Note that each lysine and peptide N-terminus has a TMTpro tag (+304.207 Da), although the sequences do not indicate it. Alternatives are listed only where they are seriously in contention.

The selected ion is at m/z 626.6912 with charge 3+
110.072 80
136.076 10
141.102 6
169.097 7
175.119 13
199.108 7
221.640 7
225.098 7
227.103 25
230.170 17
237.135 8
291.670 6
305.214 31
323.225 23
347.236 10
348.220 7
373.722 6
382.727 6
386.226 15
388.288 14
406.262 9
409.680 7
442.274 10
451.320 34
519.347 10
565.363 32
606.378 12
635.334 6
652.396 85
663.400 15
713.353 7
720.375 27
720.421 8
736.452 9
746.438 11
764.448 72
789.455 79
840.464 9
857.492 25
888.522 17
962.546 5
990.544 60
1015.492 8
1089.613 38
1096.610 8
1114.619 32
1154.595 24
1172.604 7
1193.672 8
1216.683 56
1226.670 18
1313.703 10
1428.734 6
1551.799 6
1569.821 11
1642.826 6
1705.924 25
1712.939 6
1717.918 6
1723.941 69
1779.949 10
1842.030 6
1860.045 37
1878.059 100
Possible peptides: {"TLSGTPEVHSNK": "firm, 99%"}
Mods: only the fixed ones
Elemental formula: C69[13C]14H138N18[15N]4O26
Explained intensity: 61%
Cleavages seen: 10 of 11
Source protein: Collagen alpha-3(VI) chain (COL6A3, P12111)
Location: 626-637
Species: Homo sapiens
Measured neutral mass: 1877.052 Da
Order not shown by the fragments: P6-E7
Peak identities:
110.072 80 Imm-H
136.076 10 n/a
141.102 6 n/a
169.097 7 n/a
175.119 13 n/a
199.108 7 int(TP)
221.640 7 n/a
225.098 7 int(HS)
227.103 25 int(PE)
230.170 17 n/a
237.135 8 int(VH)
291.670 6 n/a
305.214 31 intact tag
323.225 23 n/a
347.236 10 n/a
348.220 7 n/a
373.722 6 n/a
382.727 6 n/a
386.226 15 y(4)-H2O++
388.288 14 n/a
406.262 9 b(1)+
409.680 7 n/a
442.274 10 n/a
451.320 34 y(1)+
519.347 10 b(2)+
565.363 32 y(2)+
606.378 12 b(3)+
635.334 6 n/a
652.396 85 y(3)+
663.400 15 b(4)+
713.353 7 n/a
720.375 27 n/a
720.421 8 n/a
736.452 9 a(5)+
746.438 11 b(5)-H2O+
764.448 72 b(5)+
789.455 79 y(4)+
840.464 9 n/a
857.492 25 n/a
888.522 17 y(5)+
962.546 5 a(7)+
990.544 60 b(7)+
1015.492 8 n/a
1089.613 38 b(8)+
1096.610 8 y(7)-H2O+
1114.619 32 y(7)+
1154.595 24 n/a
1172.604 7 n/a
1193.672 8 n/a
1216.683 56 n/a
1226.670 18 b(9)+
1313.703 10 b(10)+
1428.734 6 n/a
1551.799 6 n/a
1569.821 11 n/a
1642.826 6 n/a
1705.924 25 n/a
1712.939 6 n/a
1717.918 6 n/a
1723.941 69 n/a
1779.949 10 n/a
1842.030 6 n/a
1860.045 37 n/a
1878.059 100 precursor+

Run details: The origin of the sample is Homo sapiens. Protease used: trypsin. These spectra were measured on Q Exactive HF-X. Multiply charged fragments may be listed at their singly charged m/z, since the data were charge-deconvoluted.